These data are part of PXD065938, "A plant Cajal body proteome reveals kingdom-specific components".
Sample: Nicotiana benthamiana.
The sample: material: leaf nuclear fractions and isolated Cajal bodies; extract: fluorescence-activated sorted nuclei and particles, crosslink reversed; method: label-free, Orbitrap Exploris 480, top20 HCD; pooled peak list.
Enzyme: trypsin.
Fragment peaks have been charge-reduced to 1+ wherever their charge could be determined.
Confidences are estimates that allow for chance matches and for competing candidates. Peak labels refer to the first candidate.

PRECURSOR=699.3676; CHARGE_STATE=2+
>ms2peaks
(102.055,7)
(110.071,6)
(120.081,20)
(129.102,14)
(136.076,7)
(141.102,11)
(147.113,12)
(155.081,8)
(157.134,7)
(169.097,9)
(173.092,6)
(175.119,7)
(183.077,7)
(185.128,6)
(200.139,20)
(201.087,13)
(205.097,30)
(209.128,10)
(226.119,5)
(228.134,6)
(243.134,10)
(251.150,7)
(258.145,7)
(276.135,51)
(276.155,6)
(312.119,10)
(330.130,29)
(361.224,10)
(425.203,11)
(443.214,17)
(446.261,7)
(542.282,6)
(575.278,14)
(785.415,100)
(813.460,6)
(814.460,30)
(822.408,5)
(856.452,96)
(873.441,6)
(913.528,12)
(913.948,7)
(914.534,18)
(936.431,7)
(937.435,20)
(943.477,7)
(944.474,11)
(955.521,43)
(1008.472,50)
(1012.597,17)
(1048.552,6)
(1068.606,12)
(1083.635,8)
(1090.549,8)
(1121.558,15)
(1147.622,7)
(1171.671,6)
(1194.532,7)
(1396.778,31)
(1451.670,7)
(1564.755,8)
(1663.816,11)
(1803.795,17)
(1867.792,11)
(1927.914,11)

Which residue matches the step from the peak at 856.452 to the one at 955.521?
It works out to 99.069, which fits valine (V) (residue mass 99.068).

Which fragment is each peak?
175.119: y1
575.278: y5
785.415: y7
856.452: y8
955.521: y9
1068.606: y10
201.087: b2
330.130: b3
443.214: b4
542.282: b5
183.077: b2-H2O
312.119: b3-H2O
425.203: b4-H2O
102.055: a1
173.092: a2

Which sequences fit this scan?
EAELVAPLPESSR
Confidence: confident